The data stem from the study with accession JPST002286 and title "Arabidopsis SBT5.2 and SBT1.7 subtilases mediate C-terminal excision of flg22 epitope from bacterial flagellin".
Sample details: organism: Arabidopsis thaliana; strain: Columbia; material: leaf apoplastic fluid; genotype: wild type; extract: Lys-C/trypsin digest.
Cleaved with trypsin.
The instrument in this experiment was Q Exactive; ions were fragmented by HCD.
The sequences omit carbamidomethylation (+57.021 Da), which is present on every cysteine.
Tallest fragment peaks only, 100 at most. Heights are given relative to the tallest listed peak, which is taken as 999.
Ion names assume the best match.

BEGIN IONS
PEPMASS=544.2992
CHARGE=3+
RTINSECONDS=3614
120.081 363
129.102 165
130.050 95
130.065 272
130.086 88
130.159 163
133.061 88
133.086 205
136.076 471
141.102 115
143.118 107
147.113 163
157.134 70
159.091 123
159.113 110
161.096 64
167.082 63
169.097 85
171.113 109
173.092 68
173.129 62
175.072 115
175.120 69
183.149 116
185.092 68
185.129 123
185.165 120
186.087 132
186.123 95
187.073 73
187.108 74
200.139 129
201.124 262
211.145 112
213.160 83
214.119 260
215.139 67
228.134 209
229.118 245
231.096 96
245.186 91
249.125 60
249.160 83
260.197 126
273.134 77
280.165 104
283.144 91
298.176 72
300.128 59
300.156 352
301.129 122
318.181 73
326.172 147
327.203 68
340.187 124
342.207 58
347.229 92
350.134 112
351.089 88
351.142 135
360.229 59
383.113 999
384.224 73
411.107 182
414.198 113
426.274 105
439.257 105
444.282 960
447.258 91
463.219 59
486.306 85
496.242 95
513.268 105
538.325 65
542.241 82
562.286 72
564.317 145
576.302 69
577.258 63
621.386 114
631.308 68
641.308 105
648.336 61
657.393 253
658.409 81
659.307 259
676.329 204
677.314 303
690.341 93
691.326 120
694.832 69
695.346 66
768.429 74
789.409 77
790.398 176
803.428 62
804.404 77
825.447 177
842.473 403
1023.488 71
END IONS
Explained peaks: 147.113: y1, 260.197: y2, 347.229: y3, 444.282: y4, 657.393: y6, 842.473: y8, 214.119: b2, 327.203: b3, 384.224: b4, 513.268: b5, 676.329: b6, 789.409: b7, 129.102: y1-H2O, 130.086: y1-NH3, 426.274: y4-H2O, 768.429: y7-NH3, 825.447: y8-NH3, 496.242: b5-NH3, 659.307: b6-NH3, 186.123: a2, 648.336: a6, 280.165: int(PSL-H2O), 298.176: int(PSL), 300.128: int(GQN), 300.156: int(LGE), 350.134: int(GEY), 414.198: int(NLGE), 463.219: int(LGEY), 136.076: Imm-Y
Match: VNLGEYIGQNVPSLK - 99%
Modifications: none
Theoretical neutral mass: 1629.8726 Da
Precursor error: +1.9 ppm
Explained intensity: 37%
Backbone bonds with an ion: 11 of 14
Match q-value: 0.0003
Measured neutral mass: 1629.876 Da
Residues the ladder does not order: V1-N2, G8-Q9, N10-V11